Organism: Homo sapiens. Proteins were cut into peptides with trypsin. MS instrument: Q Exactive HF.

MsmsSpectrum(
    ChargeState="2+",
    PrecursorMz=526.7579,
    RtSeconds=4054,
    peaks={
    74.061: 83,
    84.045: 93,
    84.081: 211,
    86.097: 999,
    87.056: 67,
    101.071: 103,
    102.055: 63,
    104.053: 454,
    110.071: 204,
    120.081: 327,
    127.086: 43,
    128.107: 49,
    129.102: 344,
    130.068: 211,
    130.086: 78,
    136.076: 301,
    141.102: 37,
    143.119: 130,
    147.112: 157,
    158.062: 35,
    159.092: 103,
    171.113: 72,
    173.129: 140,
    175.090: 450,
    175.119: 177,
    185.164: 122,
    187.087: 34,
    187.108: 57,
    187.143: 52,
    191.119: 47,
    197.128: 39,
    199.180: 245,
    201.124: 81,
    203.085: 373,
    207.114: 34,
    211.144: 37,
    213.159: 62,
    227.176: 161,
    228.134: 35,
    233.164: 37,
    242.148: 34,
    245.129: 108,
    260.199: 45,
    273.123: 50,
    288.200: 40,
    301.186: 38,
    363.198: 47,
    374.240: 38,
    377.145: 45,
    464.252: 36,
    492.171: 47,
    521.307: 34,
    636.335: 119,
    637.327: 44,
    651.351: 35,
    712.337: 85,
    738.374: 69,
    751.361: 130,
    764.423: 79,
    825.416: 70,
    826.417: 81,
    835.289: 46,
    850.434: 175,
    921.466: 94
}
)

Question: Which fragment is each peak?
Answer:
| m/z | ion |
|---|---|
| 147.112 | y1 |
| 260.199 | y2 |
| 374.240 | y3 |
| 521.307 | y4 |
| 636.335 | y5 |
| 751.361 | y6 |
| 850.434 | y7 |
| 921.466 | y8 |
| 203.085 | b2 |
| 129.102 | y1-H2O |
| 130.086 | y1-NH3 |
| 175.090 | a2 |
| 143.119 | int AV-CO |
| 171.113 | int AV |
| 228.134 | int NL |
| 377.145 | int DFN |
| 492.171 | int DDFN |
| 84.081 | imm. K-NH3 |
| 86.097 | imm. L/I |
| 87.056 | imm. N |
| 104.053 | imm. M |
| 120.081 | imm. F |

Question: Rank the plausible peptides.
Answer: MAVDDFNLK
Estimated confidence: 99%

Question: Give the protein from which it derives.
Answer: Keratin, type I cytoskeletal 23 (KRT23, Q9C075), residues 152 to 160.

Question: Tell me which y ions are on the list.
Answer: y1, y2, y3, y4, y5, y6, y7 and y8.

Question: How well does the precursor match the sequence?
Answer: The theoretical m/z is 526.7577, which gives an error of +0.4 ppm.